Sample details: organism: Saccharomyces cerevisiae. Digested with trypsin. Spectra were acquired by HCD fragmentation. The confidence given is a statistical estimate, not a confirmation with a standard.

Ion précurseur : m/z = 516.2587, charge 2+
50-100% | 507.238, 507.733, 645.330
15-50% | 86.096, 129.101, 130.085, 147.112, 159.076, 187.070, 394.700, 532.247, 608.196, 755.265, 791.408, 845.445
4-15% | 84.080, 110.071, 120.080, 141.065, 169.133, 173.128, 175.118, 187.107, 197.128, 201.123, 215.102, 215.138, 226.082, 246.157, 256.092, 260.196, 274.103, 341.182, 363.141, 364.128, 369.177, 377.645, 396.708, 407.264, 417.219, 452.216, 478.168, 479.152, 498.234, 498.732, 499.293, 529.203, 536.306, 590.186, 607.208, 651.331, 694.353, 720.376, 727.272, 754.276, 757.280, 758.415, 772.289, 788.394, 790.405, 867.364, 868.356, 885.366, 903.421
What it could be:
  GESLIDNQR: 0.99
PTMs: none
Elemental formula: C41H70N14O17
Theoretical neutral mass: 1030.5043 Da
Error: -1.4 ppm
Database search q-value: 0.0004
Stretches of unproven order: G1-E2, N7-Q8
Peaks accounted for:
175.12	y1
417.22	y3
532.25	y4
645.33	y5
758.42	y6
845.45	y7
187.07	b2
274.10	b3
256.09	b3-H2O
369.18	b4-H2O
159.08	a2
86.10	immonium L/I